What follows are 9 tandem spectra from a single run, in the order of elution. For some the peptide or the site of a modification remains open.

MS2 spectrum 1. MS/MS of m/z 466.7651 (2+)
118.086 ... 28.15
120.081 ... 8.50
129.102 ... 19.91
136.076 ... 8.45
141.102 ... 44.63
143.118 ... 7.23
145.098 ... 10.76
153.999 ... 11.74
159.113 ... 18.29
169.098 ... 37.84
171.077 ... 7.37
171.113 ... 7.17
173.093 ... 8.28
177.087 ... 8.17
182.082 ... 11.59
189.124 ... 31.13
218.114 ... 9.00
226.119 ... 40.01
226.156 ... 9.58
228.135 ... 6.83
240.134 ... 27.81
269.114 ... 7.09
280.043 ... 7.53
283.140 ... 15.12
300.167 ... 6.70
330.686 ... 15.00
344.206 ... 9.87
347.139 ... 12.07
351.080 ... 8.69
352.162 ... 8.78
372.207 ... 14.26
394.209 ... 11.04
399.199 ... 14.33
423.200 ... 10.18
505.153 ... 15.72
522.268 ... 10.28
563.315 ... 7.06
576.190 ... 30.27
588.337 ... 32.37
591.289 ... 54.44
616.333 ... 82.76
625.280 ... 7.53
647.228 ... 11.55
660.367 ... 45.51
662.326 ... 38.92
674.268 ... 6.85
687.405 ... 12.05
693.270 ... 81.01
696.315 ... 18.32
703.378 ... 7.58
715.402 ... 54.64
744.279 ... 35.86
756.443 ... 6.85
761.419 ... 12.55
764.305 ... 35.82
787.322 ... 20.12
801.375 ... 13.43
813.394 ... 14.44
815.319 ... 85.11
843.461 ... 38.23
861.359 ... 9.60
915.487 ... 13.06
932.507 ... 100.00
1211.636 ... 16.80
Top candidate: KPGTFPKSA
Estimated confidence: less likely, 35%
Runners-up: none of these (more likely than not, 65%)
Measured neutral mass: 931.516 Da
Fragment matches: 843.461 b8; 394.209 y8-NH3^2; 226.156 b2; 120.081 imm F; 177.087 y2; 756.443 b7

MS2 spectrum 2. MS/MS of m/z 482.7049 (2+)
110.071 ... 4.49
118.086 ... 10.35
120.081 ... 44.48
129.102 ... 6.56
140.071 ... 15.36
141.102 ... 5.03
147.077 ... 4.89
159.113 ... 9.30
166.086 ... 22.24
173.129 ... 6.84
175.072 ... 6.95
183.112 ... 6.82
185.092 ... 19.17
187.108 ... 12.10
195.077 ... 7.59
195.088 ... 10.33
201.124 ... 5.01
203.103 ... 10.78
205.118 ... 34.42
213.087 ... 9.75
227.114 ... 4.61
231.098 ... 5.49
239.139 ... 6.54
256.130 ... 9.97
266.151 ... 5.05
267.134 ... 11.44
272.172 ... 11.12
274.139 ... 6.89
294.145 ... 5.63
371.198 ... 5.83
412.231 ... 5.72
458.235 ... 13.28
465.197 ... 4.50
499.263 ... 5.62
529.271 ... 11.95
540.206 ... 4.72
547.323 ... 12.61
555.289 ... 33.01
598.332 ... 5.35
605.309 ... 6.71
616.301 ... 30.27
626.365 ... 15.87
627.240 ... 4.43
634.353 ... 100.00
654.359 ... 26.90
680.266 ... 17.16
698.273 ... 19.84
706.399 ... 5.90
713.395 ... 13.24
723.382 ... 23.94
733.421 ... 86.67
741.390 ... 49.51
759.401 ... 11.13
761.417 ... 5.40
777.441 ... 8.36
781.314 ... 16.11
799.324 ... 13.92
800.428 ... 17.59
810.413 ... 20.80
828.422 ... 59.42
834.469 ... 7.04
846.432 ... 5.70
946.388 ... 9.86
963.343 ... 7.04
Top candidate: GHSEESATF
Estimated confidence: almost certain, 99%
Organism: Homo sapiens | Measured neutral mass: 963.395 Da
Fragment matches: 120.081 imm F; 166.086 y1; 698.273 b7; 680.266 b7-H2O; 781.314 b8-H2O; 799.324 b8; 267.134 y2; 195.088 b2; 540.206 b5; 110.071 imm H; 627.240 b6
Probably mixed in: ETVSRVSSV, 2+, precursor 482.26. Ions: 118.086 y1; 205.118 y2; 231.098 b2; 547.323 y5; 634.353 y6; 733.421 y7; 759.401 b7; 834.469 y8; 846.432 b8

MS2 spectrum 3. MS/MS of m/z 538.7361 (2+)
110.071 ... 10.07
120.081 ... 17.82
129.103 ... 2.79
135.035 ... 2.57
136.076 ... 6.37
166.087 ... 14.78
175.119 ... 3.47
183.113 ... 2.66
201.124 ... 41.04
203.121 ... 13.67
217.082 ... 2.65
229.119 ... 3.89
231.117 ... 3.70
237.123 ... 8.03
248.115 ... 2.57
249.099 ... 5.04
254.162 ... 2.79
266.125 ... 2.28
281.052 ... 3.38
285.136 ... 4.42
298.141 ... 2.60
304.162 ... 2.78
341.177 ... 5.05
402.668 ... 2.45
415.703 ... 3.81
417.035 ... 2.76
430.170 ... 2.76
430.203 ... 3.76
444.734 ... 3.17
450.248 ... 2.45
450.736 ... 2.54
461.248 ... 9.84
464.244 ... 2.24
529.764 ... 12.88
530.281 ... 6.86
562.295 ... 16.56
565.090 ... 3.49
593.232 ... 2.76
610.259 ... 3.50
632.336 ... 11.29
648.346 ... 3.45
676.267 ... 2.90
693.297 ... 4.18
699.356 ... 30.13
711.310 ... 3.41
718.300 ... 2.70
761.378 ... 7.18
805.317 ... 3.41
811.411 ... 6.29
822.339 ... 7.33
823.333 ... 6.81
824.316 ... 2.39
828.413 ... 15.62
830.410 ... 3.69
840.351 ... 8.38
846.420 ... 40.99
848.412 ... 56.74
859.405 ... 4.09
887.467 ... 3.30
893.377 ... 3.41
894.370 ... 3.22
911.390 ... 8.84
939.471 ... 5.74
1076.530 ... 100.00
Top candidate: QHTDQTEAF
Estimated confidence: almost certain, 99%
Organism: Homo sapiens | Measured neutral mass: 1075.458 Da
Fragment matches: 120.081 imm F; 166.087 y1; 110.071 imm H; 911.390 b8; 840.351 b7; 237.123 y2; 822.339 b7-H2O; 249.099 b2-NH3; 693.297 b6-H2O; 610.259 b5; 711.310 b6; 893.377 b8-H2O; 894.370 b8-NH3; 593.232 b5-NH3; 248.115 b2-H2O; 266.125 b2

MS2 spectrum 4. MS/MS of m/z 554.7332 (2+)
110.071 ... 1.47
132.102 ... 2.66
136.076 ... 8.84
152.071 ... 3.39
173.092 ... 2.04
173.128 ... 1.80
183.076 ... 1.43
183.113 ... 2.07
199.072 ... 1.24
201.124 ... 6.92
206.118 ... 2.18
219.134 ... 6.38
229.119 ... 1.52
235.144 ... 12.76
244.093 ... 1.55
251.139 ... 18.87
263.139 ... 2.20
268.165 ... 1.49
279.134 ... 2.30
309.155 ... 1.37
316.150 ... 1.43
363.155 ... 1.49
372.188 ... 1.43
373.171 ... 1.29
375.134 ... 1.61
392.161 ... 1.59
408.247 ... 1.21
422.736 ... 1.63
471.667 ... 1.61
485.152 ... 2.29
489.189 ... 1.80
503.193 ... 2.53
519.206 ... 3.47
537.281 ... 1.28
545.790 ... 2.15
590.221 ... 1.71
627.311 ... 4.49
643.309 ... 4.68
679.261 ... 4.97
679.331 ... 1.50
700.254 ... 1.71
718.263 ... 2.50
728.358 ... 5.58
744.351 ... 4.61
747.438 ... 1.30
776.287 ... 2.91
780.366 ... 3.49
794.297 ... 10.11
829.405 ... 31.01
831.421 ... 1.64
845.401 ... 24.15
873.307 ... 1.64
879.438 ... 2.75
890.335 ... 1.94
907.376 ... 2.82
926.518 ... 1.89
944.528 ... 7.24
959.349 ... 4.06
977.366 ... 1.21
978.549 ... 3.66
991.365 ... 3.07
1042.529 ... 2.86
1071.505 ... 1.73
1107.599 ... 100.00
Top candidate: MQDQSEGNSL
Estimated confidence: highly likely, 90%
Organism: Homo sapiens | Measured neutral mass: 1107.452 Da
Fragment matches: 201.124 y2-H2O; 219.134 y2; 959.349 b9-H2O; 776.287 b7; 132.102 y1; 503.193 b4; 890.335 b8; 590.221 b5; 873.307 b8-NH3; 375.134 b3; 316.150 y3-NH3; 372.188 y4-H2O; 373.171 y4-NH3; 977.366 b9

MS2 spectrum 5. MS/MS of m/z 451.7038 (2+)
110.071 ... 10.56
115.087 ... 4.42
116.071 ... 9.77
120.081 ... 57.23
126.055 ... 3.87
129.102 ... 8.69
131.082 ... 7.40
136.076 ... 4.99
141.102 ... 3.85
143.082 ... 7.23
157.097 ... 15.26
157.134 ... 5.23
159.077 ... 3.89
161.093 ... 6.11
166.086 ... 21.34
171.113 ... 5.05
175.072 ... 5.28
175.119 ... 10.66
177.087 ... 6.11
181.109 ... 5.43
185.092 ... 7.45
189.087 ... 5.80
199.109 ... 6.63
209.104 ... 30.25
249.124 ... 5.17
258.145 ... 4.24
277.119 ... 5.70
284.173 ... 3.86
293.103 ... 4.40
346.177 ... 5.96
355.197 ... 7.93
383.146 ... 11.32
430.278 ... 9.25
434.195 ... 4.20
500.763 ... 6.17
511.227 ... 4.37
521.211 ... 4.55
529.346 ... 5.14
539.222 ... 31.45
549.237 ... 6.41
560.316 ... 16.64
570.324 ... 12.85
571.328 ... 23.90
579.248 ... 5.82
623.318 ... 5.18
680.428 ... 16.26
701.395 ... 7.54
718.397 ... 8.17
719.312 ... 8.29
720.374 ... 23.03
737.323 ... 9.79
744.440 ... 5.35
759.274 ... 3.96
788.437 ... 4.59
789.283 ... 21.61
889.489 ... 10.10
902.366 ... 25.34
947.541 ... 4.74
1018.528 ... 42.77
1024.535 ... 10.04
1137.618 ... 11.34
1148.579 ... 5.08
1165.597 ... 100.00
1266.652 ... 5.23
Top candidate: AHSGGEPTF
Estimated confidence: highly likely, 90%
Organism: Homo sapiens | Measured neutral mass: 901.393 Da
Fragment matches: 120.081 imm F; 539.222 b6; 209.104 b2; 166.086 y1; 110.071 imm H; 737.323 b8; 719.312 b8-H2O; 346.177 y3-H2O; 181.109 a2; 249.124 y2-H2O; 521.211 b6-H2O; 511.227 a6

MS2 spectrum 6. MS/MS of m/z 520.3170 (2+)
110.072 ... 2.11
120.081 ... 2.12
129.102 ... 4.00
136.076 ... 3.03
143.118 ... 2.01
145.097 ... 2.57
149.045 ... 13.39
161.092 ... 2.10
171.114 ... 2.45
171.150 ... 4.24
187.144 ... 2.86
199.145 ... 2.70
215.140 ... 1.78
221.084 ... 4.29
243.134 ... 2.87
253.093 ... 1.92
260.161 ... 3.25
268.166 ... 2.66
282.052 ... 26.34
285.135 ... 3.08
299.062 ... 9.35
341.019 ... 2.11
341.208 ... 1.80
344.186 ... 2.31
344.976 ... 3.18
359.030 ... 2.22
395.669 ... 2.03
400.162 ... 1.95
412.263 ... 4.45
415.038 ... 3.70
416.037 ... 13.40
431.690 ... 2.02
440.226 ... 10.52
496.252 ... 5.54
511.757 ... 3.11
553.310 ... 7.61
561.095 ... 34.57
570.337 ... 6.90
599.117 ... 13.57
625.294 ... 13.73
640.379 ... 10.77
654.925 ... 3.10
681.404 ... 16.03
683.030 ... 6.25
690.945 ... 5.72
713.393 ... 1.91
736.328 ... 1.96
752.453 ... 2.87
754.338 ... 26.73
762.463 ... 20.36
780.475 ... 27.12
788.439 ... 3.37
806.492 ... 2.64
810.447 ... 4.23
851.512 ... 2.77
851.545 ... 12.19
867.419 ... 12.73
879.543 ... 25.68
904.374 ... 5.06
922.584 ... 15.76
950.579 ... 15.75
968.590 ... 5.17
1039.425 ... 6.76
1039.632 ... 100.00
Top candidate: RPADIKVVAA
Estimated confidence: almost certain, 99%
Organism: Homo sapiens | Measured neutral mass: 1038.619 Da
Fragment matches: 1039.632 precursor; 780.475 b7; 879.543 b8; 762.463 b7-H2O; 681.404 b6; 922.584 a9; 950.579 b9; 851.545 a8; 440.226 b4; 553.310 b5; 260.161 y3; 161.092 y2; 341.208 b6^2

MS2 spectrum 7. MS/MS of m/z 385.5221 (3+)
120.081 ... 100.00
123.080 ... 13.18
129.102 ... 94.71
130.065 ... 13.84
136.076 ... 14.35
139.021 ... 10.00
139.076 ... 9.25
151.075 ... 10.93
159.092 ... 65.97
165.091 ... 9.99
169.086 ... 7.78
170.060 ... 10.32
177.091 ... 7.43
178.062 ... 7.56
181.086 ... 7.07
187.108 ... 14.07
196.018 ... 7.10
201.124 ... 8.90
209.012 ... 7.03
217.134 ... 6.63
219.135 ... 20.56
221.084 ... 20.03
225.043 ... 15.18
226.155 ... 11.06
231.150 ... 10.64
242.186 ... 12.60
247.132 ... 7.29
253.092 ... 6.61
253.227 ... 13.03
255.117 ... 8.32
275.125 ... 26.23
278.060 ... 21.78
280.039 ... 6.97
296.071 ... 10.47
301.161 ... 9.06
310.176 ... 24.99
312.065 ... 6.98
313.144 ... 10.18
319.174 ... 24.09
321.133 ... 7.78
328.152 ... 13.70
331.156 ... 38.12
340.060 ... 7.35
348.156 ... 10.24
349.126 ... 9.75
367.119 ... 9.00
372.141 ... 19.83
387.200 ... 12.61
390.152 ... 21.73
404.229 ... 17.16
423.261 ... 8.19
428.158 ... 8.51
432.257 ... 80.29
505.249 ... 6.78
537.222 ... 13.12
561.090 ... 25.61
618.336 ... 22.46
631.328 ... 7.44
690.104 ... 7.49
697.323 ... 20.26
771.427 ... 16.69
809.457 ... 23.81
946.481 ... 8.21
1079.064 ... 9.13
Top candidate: HHDFWGSRL
Estimated confidence: almost certain, 99%
Organism: Homo sapiens | Measured neutral mass: 1153.544 Da
Fragment matches: 120.081 imm F; 432.257 y4; 159.092 imm W; 275.125 b2; 618.336 y5; 390.152 b3; 372.141 b3-H2O; 537.222 b4; 301.161 y5-NH3^2; 247.132 a2

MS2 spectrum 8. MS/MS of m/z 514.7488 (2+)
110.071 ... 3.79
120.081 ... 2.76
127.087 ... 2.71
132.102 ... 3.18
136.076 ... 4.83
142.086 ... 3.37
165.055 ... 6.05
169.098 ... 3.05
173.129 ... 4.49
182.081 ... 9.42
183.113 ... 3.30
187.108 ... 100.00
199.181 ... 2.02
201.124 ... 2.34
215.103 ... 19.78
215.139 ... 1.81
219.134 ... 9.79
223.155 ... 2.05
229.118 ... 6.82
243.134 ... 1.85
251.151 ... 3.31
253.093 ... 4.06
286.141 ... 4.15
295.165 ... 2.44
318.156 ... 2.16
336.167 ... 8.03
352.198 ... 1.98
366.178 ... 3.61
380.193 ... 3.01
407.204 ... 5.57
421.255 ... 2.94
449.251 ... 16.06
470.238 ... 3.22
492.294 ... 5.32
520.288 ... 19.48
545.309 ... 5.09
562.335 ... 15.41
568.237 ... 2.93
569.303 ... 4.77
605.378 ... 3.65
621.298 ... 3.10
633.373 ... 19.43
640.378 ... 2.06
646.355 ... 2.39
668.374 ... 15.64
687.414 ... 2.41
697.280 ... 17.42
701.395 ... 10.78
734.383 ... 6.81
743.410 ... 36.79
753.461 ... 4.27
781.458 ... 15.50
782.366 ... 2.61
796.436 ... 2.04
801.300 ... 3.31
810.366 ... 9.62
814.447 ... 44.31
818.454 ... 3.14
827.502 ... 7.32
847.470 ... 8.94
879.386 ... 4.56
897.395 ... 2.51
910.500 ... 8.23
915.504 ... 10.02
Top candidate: DHLSDEISI
Estimated confidence: more likely than not, 70%
Runners-up: DHISDEISI (less likely, 20%)
Leucine and isoleucine cannot be told apart here.
Measured neutral mass: 1027.483 Da
Fragment matches under the best match: 697.280 b6; 219.134 y2; 810.366 b7; 879.386 b8-H2O; 253.093 b2; 110.071 imm H; 366.178 b3; 132.102 y1; 568.237 b5; 782.366 a7; 897.395 b8; 201.124 y2-H2O
Probably mixed in: DVAPTHILY, 2+, precursor 514.78. Ions: 182.081 y1; 215.103 b2; 286.141 b3; 295.165 y2; 545.309 y4; 621.298 b6; 646.355 y5; 734.383 b7; 743.410 y6; 814.447 y7; 847.470 b8

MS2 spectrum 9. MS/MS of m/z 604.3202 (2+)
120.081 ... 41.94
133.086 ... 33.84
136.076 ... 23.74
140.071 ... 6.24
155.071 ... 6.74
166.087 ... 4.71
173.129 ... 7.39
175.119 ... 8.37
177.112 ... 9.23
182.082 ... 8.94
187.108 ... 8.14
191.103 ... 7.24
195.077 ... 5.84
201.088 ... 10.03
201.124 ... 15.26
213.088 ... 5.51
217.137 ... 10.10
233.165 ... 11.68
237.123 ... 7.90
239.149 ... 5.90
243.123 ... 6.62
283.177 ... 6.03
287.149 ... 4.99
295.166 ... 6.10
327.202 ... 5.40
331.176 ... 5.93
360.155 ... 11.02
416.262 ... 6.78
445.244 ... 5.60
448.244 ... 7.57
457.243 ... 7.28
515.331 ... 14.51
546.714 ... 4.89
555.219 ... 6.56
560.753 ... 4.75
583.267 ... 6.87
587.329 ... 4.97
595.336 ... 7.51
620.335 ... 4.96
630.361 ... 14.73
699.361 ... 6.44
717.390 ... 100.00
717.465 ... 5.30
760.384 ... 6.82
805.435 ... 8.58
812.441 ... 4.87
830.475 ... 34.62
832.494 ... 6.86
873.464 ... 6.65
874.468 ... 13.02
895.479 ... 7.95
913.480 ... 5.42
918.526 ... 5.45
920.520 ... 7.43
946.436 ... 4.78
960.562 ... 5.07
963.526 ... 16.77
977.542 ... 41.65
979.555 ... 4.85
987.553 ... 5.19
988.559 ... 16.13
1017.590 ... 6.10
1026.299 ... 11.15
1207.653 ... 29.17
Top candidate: ETFISDVLQR
Estimated confidence: almost certain, 99%
Organism: Homo sapiens | Measured neutral mass: 1206.626 Da
Fragment matches: 717.390 y6; 120.081 imm F; 977.542 y8; 830.475 y7; 630.361 y5; 515.331 y4; 360.155 b3-H2O; 175.119 y1; 416.262 y3; 213.088 b2-H2O

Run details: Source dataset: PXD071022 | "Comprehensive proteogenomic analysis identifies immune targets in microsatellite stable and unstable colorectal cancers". Sample source (organism): Homo sapiens. Conditions of this sample: material: primary tumor tissue (colon); clinical group: colorectal adenocarcinoma; extract: HLA class I peptides (W6/32 immunoprecipitation). The workflow contained no protease digestion step. Instrument for these spectra: Orbitrap Ascend.